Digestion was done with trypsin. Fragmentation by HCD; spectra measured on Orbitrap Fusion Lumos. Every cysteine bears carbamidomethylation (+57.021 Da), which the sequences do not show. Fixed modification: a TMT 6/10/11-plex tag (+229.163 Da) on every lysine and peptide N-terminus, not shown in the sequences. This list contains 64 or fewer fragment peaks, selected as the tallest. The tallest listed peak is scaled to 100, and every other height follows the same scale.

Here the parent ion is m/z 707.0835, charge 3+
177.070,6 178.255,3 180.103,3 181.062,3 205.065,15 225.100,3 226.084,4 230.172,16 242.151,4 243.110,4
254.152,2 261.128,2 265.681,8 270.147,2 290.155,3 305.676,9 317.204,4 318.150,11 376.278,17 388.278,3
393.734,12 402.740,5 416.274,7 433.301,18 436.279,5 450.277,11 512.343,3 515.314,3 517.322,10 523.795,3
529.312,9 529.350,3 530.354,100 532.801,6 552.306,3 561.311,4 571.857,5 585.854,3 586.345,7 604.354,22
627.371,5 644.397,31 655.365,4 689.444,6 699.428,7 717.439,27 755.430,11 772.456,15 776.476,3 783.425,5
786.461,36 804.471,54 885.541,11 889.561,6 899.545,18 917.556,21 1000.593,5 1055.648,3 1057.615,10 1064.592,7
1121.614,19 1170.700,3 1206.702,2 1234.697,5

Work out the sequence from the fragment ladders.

Precursor m/z = 707.0835, charge = 3+, neutral mass = 2118.229 Da.

y ions in order from the C-terminus, measured from water plus a proton (19.018):
y1 376.278: +357.260 = K(+229.16)
y2 433.301: +57.023 = G
y3 530.354: +97.053 = P
y4 644.397: +114.043 = N
y5 772.456: +128.059 = Q
y6 885.541: +113.085 = L/I
y8 1055.648: +170.107 = a gap (could be A + V, or G + L/I, in either order)
From the final y ion to the whole peptide (MH+): 1063.59 = a stretch of undetermined residues

b series | from N-terminus | start H+ (1.007):
b1 317.204: +316.197 = S with the terminal +229.16
b2 416.274: +99.070 = V
b3 517.322: +101.048 = T
b4 604.354: +87.032 = S
b5 717.439: +113.085 = L/I
b6 804.471: +87.032 = S
b7 917.556: +113.085 = L/I
b8 1064.592: +147.036 = M(+15.99)
b9 1121.614: +57.022 = G
b10 1234.697: +113.083 = L/I

Assigned peptide SVTSLSIM(+15.99)GLLQNPGK, theoretical mass 2118.212 Da. Caveat: nothing in these steps tells L from I.

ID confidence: almost certain
Ion assignments:
  376.278 y1
  433.301 y2
  530.354 y3
  265.681 y3^2
  644.397 y4
  772.456 y5
  885.541 y6
  1055.648 y8
  317.204 b1
  416.274 b2
  517.322 b3
  604.354 b4
  717.439 b5
  804.471 b6
  917.556 b7
  1064.592 b8
  1121.614 b9
  1234.697 b10
  512.343 y3-H2O
  627.371 y4-NH3
  755.430 y5-NH3
  586.345 b4-H2O
  699.428 b5-H2O
  786.461 b6-H2O
  899.545 b7-H2O
  1000.593 b8-CH4SO
  1057.615 b9-CH4SO
  1170.700 b10-CH4SO
  388.278 a2
  689.444 a5
  776.476 a6
  889.561 a7
  1206.702 a10
  177.070 internal-M(+15.99)G-CO
  205.065 internal-M(+15.99)G
  242.151 internal-LQ
  243.110 internal-QN
  261.128 internal-IM(+15.99)
  318.150 internal-IM(+15.99)G
  230.172 whole tag